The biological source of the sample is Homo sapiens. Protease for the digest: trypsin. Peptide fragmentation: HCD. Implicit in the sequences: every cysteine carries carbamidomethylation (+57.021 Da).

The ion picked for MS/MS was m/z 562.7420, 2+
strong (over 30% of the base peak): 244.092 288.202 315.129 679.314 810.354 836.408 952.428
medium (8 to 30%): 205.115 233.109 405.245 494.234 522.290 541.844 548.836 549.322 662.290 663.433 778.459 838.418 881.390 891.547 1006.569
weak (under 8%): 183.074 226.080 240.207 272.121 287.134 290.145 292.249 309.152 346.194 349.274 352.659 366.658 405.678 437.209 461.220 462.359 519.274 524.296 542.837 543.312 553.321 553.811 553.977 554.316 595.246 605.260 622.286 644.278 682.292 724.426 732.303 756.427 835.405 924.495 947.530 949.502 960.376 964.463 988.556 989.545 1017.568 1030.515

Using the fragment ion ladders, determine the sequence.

The 2+ precursor ion, m/z 562.7420, has neutral mass 1123.469 Da.

y series (read from the C-terminus; start 19.018, water plus a proton):
y2 290.145: +271.127 = a gap that fits D + R (order open)
y3 437.209: +147.064 = F
y4 494.234: +57.025 = G
y6 679.314: +185.080 = a gap that fits A + N, or G + Q (order open)
y7 810.354: +131.040 = M
y8 881.390: +71.036 = A
y9 952.428: +71.038 = A
Last y -> MH+ (whole peptide): 172.05 = a gap that fits D + G (order open)

From a start of one proton (1.007), the b ions read from the N-terminal end:
b2 244.092: +243.085 = a gap that fits D + Q, or E + N, or G + W (order open)
b3 315.129: +71.037 = A

Sequence with mass gaps: [172.05]AAM[185.080]GF[271.127].

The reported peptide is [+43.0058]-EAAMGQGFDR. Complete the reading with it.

172.05 Da is [+43.0058]-E, whose residues add up to 172.048.
185.080 Da is GQ, whose residues add up to 185.080.
271.127 Da is DR, whose residues add up to 271.128.
The peptide's calculated mass is 1123.472 Da.

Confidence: high
Peak annotations: y2 +DR at 290.15; y3 +F at 437.21; y4 +G at 494.23; y6 +GQ at 679.31; y7 +M at 810.35; y7++ at 405.68; y8 +A at 881.39; y9 +A at 952.43; b2 +[+43.0058]-EA at 244.09; b3 +A at 315.13; y5-NH3 at 605.26; y6-NH3 at 662.29; b2-H2O at 226.08; a3 at 287.13